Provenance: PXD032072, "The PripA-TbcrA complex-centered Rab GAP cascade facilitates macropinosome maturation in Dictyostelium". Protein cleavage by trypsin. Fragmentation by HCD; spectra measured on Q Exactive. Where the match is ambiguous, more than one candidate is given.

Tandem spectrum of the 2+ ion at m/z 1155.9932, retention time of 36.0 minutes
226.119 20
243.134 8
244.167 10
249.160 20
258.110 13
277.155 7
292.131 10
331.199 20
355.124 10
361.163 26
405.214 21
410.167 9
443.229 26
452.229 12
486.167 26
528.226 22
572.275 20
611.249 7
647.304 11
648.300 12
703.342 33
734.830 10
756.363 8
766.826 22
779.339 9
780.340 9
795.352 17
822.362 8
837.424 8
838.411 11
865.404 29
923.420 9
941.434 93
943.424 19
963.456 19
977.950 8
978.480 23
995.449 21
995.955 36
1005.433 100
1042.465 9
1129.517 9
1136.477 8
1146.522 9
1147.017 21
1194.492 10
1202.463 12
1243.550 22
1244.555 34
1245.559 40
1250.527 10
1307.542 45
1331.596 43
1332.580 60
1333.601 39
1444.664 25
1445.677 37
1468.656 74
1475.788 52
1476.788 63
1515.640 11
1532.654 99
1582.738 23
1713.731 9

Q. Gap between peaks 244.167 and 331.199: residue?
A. The gap equals 87.032 and corresponds to serine (S), which has a residue mass of 87.032.

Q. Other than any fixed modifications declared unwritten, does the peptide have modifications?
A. Reportable modification: yes; oxidation on M17.

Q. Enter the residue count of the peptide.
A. Length: 23 residues.

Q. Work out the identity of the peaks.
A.
y2	244.17
y3	331.20
y6	647.30
y10	1005.43
y11	1136.48
y13	1250.53
y14	1307.54
y16	1532.65
y16++	766.83
b2	277.16
b3	405.21
b6	648.30
b7	779.34
y10-CH4SO	941.43
y16-CH4SO	1468.66
y16-NH3	1515.64
y16-CH4SO++	734.83
y19-CH4SO	1713.73
a2	249.16
internal-PQGGGM	528.23

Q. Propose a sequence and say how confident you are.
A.
1. LYQEGGMPQGGGMPGGM[Oxidation]SNDSPK: fairly high
Probable co-eluting peptide: LLEGEDAHLSSSQFSSGSQSSR (2+, m/z 1155.04): b8 865.40, y12 1244.56, y13 1331.60, y14 1444.66